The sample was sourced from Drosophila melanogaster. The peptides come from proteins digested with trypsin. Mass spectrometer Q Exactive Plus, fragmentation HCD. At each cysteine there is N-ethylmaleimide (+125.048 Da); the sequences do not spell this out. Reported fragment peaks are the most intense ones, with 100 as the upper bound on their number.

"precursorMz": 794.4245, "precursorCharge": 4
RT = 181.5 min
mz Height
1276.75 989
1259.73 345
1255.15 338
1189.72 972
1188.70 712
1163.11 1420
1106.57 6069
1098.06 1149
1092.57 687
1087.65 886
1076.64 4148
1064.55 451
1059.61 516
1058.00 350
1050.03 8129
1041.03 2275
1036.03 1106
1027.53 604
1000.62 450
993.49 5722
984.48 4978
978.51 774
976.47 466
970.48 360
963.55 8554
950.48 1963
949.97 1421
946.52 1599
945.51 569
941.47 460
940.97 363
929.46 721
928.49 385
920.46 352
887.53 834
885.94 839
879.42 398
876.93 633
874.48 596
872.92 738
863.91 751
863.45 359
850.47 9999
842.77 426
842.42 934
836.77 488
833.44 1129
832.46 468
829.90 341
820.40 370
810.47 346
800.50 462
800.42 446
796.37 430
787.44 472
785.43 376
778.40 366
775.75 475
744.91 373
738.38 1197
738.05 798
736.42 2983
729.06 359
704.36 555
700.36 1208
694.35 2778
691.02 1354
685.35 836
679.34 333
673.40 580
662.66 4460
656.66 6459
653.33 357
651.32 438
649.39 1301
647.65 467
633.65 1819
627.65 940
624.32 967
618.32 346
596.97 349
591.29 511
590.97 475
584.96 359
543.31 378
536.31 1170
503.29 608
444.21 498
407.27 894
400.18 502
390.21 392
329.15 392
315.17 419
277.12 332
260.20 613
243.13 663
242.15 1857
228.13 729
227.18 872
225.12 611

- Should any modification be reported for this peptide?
  No modifications to list.

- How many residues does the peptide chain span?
  Length: 26 residues.

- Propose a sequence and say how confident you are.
  LQIEKETYHREQQSQSLLLNSLEFIK - 0.99

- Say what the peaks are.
  b2-NH3	225.12
int LL	227.18
int LN	228.13
b2	242.15
int IE	243.13
y2	260.20
int EF	277.12
int LNS	315.17
y3	407.27
int NSLE	444.21
y4	536.31
b14^3	590.97
b15^3	633.65
y5	649.39
b16^3	662.66
b17^3	700.36
y6	736.42
b18^3	738.05
b18^3+i	738.38
b19^3	775.75
b12^2	778.40
y7-H2O	832.46
y7-NH3	833.44
b13^2	842.42
b21^3	842.77
y7	850.47
y15^2	874.48
b14-H2O^2	876.93
b14^2	885.94
b15-H2O^2	940.97
b15-H2O^2+i	941.47
y8-NH3	946.52
b15^2	949.97
b15^2+i	950.48
y8	963.55
y24^3	978.51
b16-H2O^2	984.48
b16^2	993.49
b17-H2O^2	1041.03
b17^2	1050.03
y9-NH3	1059.61
y9	1076.64
b18-NH3^2	1098.06
b18^2	1106.57
b19^2	1163.11
y10	1189.72
y11-NH3	1259.73
y11	1276.75

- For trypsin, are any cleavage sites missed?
  After K5 and R10; 2 in total.

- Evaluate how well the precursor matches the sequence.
  Calculated m/z: 794.4253; error: -1.0 ppm.

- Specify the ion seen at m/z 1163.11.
  The ion b19^2 accounts for m/z 1163.11: the first 19 residues (LQIEKETYHREQQSQSLLL), charge 2+.

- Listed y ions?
  y2, y3, y4, y5, y6, y7, y8, y9, y10, y11, y15 and y24.